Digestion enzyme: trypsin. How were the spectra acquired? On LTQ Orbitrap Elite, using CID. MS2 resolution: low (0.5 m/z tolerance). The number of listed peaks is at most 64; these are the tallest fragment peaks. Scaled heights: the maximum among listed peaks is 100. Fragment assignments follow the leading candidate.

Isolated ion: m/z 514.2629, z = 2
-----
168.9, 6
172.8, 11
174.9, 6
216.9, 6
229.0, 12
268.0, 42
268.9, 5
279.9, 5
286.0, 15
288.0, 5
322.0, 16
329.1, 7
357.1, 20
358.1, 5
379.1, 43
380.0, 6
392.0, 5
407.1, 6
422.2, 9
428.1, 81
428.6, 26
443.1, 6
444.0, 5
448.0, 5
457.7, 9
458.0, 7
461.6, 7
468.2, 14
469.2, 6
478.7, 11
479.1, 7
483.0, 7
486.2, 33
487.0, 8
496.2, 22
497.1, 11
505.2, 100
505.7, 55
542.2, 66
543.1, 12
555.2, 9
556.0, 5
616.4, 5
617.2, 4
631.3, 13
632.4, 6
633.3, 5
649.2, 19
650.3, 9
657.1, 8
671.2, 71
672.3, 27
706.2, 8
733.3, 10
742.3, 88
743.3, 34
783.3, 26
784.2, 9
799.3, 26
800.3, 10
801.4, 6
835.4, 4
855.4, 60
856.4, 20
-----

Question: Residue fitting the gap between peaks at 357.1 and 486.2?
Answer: The observed gap, 129.1, agrees with the residue mass of glutamate (E), 129.0.

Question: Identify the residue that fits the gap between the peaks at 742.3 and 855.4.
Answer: It works out to 113.1, which fits leucine or isoleucine (L/I) (residue mass 113.1).

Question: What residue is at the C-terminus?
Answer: Residue: arginine (R).

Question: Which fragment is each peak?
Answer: 174.9: y1, 322.0: y2, 379.1: y3, 542.2: y4, 671.2: y5, 742.3: y6, 855.4: y7, 428.1: y7^2, 478.7: y8^2, 286.0: b3, 357.1: b4, 486.2: b5, 649.2: b6, 706.2: b7, 268.0: b3-H2O, 468.2: b5-H2O, 631.3: b6-H2O, 835.4: b8-H2O, 329.1: a4, 505.2: prec-H2O^2, 358.1: b4 isotope, 380.0: y3 isotope, 469.2: b5-H2O isotope, 543.1: y4 isotope, 632.4: b6-H2O isotope, 650.3: b6 isotope, 672.3: y5 isotope, 743.3: y6 isotope, 856.4: y7 isotope

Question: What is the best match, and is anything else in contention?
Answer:
1. ATLAEYGFR [confident]

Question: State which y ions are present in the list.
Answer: y1, y2, y3, y4, y5, y6, y7 and y8.